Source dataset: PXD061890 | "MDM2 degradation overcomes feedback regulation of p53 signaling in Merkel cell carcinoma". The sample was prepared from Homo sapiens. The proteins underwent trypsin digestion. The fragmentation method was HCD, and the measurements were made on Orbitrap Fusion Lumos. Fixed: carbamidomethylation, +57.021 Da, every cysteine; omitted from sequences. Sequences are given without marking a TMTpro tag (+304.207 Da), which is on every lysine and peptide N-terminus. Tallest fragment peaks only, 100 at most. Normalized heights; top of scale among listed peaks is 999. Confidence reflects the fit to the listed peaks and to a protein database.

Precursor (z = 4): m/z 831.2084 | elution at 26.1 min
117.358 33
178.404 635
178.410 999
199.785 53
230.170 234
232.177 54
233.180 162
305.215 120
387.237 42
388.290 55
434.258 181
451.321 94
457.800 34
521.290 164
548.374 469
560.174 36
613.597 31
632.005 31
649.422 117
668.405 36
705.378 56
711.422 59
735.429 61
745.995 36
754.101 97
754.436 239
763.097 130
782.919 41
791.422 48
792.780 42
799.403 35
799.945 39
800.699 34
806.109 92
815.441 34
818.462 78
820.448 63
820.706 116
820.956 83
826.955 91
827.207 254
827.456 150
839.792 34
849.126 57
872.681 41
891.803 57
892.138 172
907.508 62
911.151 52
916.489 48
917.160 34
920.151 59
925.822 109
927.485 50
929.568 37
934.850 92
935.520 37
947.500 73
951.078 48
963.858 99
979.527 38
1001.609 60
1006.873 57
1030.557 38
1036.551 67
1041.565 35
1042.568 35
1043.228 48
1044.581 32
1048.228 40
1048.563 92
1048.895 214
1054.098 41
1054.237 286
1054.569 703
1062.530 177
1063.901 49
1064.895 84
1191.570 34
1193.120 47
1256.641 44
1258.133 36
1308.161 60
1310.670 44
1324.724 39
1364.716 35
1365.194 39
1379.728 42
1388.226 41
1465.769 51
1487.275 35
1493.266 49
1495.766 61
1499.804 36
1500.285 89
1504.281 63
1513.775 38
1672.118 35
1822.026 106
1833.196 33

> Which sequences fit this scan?
ESPSLEDEETKKEEETPK (confident, 99%)

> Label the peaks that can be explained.
| m/z | ion |
|---|---|
| 305.215 | intact tag |
| 434.258 | b1 |
| 451.321 | y1 |
| 521.290 | b2 |
| 548.374 | y2 |
| 649.422 | y3 |
| 705.378 | b4 |
| 754.101 | y11^3 |
| 754.436 | y11^3 iso1 |
| 818.462 | b5 |
| 826.955 | precursor-17^4 |
| 827.207 | precursor-17^4 iso1 |
| 827.456 | precursor-17^4 iso2 |
| 891.803 | b15^3 |
| 892.138 | b15^3 iso1 |
| 907.508 | y5 |
| 927.485 | b11^2 |
| 947.500 | b6 |
| 951.078 | y8^2 |
| 1001.609 | y9^2 |
| 1036.551 | y6 |
| 1062.530 | b7 |
| 1191.570 | b8 |

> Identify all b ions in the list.
b1, b2, b4, b5, b6, b7, b8, b11 and b15.